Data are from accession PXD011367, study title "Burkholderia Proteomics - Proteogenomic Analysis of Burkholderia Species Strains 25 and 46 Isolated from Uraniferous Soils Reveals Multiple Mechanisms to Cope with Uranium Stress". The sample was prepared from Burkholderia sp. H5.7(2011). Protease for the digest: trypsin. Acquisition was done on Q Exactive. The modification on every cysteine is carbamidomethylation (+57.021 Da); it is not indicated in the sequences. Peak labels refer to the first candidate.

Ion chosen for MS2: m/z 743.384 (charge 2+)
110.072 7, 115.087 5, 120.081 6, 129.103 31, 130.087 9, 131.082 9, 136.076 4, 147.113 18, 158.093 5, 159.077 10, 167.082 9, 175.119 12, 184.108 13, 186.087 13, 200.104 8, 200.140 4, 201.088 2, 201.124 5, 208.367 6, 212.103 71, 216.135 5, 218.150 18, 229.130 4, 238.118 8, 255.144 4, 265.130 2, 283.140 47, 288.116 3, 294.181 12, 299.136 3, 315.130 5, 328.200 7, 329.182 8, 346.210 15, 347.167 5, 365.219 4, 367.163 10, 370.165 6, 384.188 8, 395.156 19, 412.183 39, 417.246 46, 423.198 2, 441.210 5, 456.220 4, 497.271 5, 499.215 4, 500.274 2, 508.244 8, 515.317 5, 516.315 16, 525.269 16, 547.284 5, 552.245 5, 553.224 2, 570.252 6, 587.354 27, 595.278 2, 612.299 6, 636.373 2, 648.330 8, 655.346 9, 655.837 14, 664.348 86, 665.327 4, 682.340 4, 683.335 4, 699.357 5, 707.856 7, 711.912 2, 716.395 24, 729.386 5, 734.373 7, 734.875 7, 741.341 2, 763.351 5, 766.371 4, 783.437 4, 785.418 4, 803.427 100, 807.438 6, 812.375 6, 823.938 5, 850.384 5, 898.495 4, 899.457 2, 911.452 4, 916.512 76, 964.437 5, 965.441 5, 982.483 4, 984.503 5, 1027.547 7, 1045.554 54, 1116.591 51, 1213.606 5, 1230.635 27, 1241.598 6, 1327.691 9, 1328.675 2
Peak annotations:
y1 +K	147.113
y2 +A	218.150
y3 +Q	346.210
y4 +A	417.246
y5 +V	516.315
y6 +A	587.354
y7 +E	716.395
y13	1327.691
y13++	664.348
b2 +AS	159.077
y1-H2O	129.103
y1-NH3	130.087
y2-H2O	200.140
y2-NH3	201.124
y3-H2O	328.200
y3-NH3	329.182
y13-H2O++	655.346
y13-NH3++	655.837
a2	131.082
precursor-H2O++	734.373
precursor-NH3++	734.875
Best hit: ASTNGELPEAVAQAK 0.98
Modifications: none | Calculated mass: 1484.7471 Da | From protein: Glucokinase (glk, A0ABN5CSU5) | Protein positions: 599-613 | Observed mass: 1484.753 Da | Order not shown by the fragments: A1-S2, T3-P8